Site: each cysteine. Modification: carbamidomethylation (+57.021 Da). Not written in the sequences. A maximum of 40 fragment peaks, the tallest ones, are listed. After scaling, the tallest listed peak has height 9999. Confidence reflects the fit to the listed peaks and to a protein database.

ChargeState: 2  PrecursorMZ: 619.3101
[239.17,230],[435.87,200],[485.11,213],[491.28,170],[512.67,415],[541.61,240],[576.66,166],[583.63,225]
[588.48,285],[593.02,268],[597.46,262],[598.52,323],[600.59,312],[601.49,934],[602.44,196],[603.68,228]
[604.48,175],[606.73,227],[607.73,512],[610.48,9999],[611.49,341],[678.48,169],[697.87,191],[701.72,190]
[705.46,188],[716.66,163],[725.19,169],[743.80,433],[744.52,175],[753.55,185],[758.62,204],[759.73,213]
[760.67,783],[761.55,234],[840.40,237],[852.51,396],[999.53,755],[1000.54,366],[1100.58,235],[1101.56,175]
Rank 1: HTFFASQIMR
Assignment confidence: very strong
Formula: C56H84N16O14S
Precursor error: -1.4 ppm
Precursor neutral mass: 1236.606 Da
Residues whose order the peaks leave open: F4-R10
Peak labels: 610.48: prec-H2O++; 999.53: y8; 852.51: y7; 1000.54: y8 isotope; 1100.58: y9; 239.17: b2; 1101.56: y9 isotope

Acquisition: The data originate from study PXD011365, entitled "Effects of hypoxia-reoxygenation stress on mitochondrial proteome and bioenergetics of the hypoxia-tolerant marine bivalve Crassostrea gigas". Source organism: Magallana gigas. Experimental condition: material: gill mitochondria; extract: phosphoprotein-enriched mitochondrial proteins. For digestion, trypsin was used. Fragment masses are of low resolution, good to about 0.5 m/z.